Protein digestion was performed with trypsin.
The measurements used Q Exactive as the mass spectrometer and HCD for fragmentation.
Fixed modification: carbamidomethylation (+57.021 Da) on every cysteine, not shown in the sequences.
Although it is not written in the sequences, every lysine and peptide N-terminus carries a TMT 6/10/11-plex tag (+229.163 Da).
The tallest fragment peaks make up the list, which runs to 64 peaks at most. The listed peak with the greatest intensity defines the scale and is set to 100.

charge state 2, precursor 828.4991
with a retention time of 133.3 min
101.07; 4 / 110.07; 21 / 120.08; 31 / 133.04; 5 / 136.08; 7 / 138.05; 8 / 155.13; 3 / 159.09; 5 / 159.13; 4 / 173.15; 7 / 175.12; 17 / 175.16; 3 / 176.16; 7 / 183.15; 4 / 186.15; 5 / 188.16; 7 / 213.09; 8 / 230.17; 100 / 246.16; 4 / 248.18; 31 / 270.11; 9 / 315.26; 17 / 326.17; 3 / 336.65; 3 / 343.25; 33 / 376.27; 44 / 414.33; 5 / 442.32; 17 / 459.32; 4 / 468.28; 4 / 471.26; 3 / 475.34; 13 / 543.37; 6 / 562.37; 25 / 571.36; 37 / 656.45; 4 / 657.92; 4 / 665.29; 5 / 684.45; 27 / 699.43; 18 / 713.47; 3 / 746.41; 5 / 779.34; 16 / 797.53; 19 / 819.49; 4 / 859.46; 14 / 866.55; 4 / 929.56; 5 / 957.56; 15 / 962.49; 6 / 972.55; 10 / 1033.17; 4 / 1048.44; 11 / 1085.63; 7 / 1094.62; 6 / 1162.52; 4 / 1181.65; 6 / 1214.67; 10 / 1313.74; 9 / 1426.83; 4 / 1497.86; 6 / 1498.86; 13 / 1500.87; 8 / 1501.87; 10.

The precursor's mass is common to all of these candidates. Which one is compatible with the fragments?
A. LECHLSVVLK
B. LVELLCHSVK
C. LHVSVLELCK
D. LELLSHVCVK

B, which is LVELLCHSVK.

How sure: 0.99
Ions assigned: 376.27 = y(1); 475.34 = y(2); 562.37 = y(3); 699.43 = y(4); 859.46 = y(5); 972.55 = y(6); 1085.63 = y(7); 1214.67 = y(8); 1313.74 = y(9); 343.25 = b(1); 442.32 = b(2); 571.36 = b(3); 684.45 = b(4); 797.53 = b(5); 957.56 = b(6); 1094.62 = b(7); 1181.65 = b(8); 315.26 = a(1); 414.33 = a(2); 543.37 = a(3); 656.45 = a(4); 929.56 = a(6); 819.49 = p-H2O++; 110.07 = H immonium; 133.04 = C(cam) immonium; 230.17 = intact tag